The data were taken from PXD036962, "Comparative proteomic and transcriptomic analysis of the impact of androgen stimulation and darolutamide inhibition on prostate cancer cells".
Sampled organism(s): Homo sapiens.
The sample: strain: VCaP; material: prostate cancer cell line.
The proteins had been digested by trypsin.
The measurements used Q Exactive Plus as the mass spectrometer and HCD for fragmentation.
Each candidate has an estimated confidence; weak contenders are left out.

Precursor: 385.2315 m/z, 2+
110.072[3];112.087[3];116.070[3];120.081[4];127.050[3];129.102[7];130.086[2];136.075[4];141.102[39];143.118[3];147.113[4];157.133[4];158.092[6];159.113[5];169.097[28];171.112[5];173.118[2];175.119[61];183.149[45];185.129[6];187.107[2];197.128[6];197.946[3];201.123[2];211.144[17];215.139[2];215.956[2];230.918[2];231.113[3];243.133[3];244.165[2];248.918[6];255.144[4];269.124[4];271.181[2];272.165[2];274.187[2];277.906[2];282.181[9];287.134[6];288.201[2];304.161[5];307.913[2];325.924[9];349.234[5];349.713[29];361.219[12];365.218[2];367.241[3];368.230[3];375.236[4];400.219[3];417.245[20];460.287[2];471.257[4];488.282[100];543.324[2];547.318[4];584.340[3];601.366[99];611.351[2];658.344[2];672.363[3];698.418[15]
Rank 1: APLALER
Reliability: 0.99
Mods: none | Formula: C34H60N10O10 | Monoisotopic mass: 768.4494 Da | Explained intensity: 78% | Backbone bonds with an ion: 6 of 6 | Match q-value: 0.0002 | Protein match: Hydroxymethylglutaryl-CoA synthase, mitochondrial (HMGCS2, P54868) | Residues: 222-228 | Species: Homo sapiens | Neutral mass: 768.448 Da | Residues the ladder does not order: none
Labelled peaks:
imm R-NH3: 112.087
a2: 141.102
int. LA-CO: 157.133
y1-NH3: 158.092
b2: 169.097
y1: 175.119
int. PL-CO: 183.149
int. LA: 185.129
int. PL: 211.144
int. LE-CO: 215.139
int. LE: 243.133
b3: 282.181
y2-NH3: 287.134
y2: 304.161
y6 2+: 349.713
y3-NH3: 400.219
y3: 417.245
y4-NH3: 471.257
y4: 488.282
y5-NH3: 584.340
y5: 601.366
y6: 698.418